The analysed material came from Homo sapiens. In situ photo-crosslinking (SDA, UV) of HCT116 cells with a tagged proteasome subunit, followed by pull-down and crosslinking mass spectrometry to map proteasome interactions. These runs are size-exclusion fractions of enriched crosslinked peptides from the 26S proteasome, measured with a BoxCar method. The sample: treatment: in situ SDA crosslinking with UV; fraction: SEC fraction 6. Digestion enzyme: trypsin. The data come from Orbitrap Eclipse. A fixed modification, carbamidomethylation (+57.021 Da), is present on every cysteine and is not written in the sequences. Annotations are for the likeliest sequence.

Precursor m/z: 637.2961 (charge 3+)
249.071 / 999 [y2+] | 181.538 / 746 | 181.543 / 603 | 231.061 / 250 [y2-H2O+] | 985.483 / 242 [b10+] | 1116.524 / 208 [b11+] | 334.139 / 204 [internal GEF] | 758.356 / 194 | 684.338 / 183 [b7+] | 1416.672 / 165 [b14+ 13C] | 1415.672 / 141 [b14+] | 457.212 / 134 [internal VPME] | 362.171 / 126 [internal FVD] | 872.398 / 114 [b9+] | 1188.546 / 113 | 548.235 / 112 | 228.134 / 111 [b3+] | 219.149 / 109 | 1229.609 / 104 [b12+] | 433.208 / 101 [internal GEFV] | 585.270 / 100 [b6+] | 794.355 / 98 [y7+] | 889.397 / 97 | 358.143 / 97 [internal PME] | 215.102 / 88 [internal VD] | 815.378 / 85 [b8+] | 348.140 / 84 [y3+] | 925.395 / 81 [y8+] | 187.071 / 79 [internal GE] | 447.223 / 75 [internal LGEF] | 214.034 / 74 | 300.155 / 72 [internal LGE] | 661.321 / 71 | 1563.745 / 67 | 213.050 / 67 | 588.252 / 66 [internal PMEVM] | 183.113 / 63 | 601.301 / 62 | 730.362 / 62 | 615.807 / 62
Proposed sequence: AGVPMEVMGLMLGEFVDD - confident, 99%
PTMs: none
Formula: C83H132N18O27S3
Theoretical neutral mass: 1908.8671 Da
Precursor mass error: -0.4 ppm
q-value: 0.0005
Source protein: 26S proteasome non-ATPase regulatory subunit 14 (PSMD14, O00487)
Taxon: Homo sapiens
Termini: one end was not made by the enzyme
Order taken from the database: A1-V3, P4-E6, G13-E14